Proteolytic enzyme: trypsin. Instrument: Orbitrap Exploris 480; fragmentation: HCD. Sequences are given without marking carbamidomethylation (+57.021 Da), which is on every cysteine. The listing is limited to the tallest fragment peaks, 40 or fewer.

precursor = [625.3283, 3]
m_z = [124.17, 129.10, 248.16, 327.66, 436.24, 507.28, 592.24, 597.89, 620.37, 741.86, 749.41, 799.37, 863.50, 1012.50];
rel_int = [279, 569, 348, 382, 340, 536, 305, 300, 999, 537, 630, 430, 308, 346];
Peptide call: GMKAEHASSLLELASTTK
Chance of being right: 0.90
Not ruled out: none found
PTMs: none
Chemical formula: C79H136N22O28S
Calculated mass: 1872.9615 Da
Precursor mass error: +0.8 ppm
Explained intensity: 66%
Cleavages seen: 7 of 17
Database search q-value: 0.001
Specificity: one end was not made by the enzyme
Residues whose order the peaks leave open: G1-H6, A7-L10, S15-T16, T17-K18
Annotation: y2 (248.16) | y4 (436.24) | y5 (507.28) | y6 (620.37) | y7 (749.41) | b6²⁺ (327.66) | b10 (1012.50) | y1-H2O (129.10)